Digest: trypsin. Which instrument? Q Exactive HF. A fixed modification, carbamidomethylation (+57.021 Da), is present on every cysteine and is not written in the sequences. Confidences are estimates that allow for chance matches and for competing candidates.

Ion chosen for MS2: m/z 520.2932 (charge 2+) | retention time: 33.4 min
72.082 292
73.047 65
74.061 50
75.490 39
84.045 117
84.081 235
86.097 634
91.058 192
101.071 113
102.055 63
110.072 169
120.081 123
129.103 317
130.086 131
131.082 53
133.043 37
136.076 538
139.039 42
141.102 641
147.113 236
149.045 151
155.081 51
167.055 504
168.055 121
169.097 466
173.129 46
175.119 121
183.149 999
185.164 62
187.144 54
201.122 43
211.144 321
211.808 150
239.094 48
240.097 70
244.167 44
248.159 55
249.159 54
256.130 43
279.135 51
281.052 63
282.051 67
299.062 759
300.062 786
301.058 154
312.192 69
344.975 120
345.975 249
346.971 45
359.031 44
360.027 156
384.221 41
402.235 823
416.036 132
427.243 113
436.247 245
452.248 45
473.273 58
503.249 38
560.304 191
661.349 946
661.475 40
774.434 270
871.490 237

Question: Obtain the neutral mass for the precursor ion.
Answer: 1038.572 Da; that is (m/z − 1.00728) times 2.

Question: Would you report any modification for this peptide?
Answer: No, none.

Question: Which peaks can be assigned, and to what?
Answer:
y1 +K 147.113
y2 +T 248.159
y4 +PG 402.235
y5 +A 473.273
y6 +S 560.304
y7 +T 661.349
y8 +I 774.434
y9 +P 871.490
y9 2+ 436.247
b2 +PA 169.097
y1-H2O 129.103
y1-NH3 130.086
y4-H2O 384.221
y9-H2O 2+ 427.243
a2 141.102
internal SAP 256.130
internal PIT 312.192
immonium T 74.061
immonium K-NH3 84.081
immonium L/I 86.097

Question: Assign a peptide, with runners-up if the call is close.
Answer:
  PAPITSAPGTK (confidence 99%)

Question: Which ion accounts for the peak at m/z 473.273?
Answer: The ion at m/z 473.273 is y5, corresponding to the last 5 residues (APGTK), charge 1+.

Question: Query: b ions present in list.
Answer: b2.

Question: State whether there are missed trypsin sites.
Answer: The peptide contains none.